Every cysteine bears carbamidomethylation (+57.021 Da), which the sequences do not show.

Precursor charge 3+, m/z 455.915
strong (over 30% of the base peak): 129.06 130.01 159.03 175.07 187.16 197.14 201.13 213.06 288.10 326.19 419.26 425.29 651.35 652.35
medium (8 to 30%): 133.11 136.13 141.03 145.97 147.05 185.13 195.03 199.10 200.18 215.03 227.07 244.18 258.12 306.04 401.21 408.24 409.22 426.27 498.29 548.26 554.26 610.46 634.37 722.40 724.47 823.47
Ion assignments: 175.07 = y1, 288.10 = y2, 425.29 = y3, 554.26 = y4, 651.35 = y5, 326.19 = y5++, 722.40 = y6, 823.47 = y7, 244.18 = b2, 408.24 = y3-NH3, 634.37 = y5-NH3, 610.46 = y10-H2O++, 227.07 = b2-NH3, 159.03 = immonium W, 652.35 = y5 13C
Putative peptide: KDLWTAPEHLR (almost certain)
Modified residues: none
Molecular formula: C62H96N18O17
Theoretical neutral mass: 1364.7201 Da
Backbone bonds with an ion: 8 of 10
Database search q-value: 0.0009
Protein match: Guanylyl cyclase C (GUCY2C, P55204)
Residues: 643-653
Measured neutral mass: 1364.723 Da

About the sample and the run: The sample was prepared from Sus scrofa domesticus. Sample conditions: strain: Yorkshire; material: seminal plasma extracellular vesicles; extract: ultracentrifugation-isolated vesicles, urea lysis, FASP trypsin digest. Cleaved with trypsin. The fragmentation method was HCD, and the measurements were made on Orbitrap Fusion. Low-resolution MS/MS; allow 0.5 m/z on fragment masses.